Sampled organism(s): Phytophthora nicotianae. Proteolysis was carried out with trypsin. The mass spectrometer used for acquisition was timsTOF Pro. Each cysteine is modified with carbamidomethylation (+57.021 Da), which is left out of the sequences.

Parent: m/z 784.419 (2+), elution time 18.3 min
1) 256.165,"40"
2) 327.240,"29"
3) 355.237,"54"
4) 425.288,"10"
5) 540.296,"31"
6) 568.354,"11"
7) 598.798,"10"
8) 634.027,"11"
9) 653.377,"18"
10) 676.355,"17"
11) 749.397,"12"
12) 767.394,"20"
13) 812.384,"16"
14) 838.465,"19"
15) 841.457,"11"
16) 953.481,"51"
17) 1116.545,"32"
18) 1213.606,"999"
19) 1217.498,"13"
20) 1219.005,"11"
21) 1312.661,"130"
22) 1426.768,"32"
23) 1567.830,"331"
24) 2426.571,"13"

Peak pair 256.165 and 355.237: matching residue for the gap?
The peaks are 99.072 apart, matching valine (V) with residue mass 99.068.

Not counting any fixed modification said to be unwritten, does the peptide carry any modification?
None.

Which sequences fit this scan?
AALVPYDANIHNAAK (secure, 99%)

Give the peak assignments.
b3 = 256.17 | a4 = 327.24 | b4 = 355.24 | y5 = 540.30 | y11-NH3++ = 598.80 | y6 = 653.38 | y8 = 838.47 | y9 = 953.48 | y10 = 1116.55 | y11 = 1213.61 | y12 = 1312.66 | precursor = 1567.83